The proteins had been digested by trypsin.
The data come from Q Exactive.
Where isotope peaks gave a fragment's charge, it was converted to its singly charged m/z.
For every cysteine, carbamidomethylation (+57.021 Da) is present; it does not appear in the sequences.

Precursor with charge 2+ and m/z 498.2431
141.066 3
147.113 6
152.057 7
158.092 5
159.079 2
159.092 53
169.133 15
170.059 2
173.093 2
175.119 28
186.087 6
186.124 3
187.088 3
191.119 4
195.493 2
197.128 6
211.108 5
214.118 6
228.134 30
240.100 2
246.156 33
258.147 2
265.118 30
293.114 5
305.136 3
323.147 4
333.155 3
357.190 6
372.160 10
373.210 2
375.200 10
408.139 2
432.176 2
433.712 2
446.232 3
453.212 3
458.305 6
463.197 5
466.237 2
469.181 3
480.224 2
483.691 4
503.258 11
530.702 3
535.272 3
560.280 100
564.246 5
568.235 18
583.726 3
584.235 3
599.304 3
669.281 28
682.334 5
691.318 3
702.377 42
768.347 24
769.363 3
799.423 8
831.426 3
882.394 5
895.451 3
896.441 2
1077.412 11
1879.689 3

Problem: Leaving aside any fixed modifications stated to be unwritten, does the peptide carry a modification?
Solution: The answer is no.

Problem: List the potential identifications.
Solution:
* LNVTDYDR	near certain

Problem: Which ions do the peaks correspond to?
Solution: [(175.12, "y1 +R"), (453.21, "y3 +YD"), (568.24, "y4 +D"), (669.28, "y5 +T"), (768.35, "y6 +V"), (882.39, "y7 +N"), (228.13, "b2 +LN"), (158.09, "y1-NH3"), (211.11, "b2-NH3")]

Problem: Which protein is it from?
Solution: RNA polymerase I associated factor, A49-like protein (rpoa-49, Q95X83), residues 344 to 351.

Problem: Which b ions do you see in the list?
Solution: b2.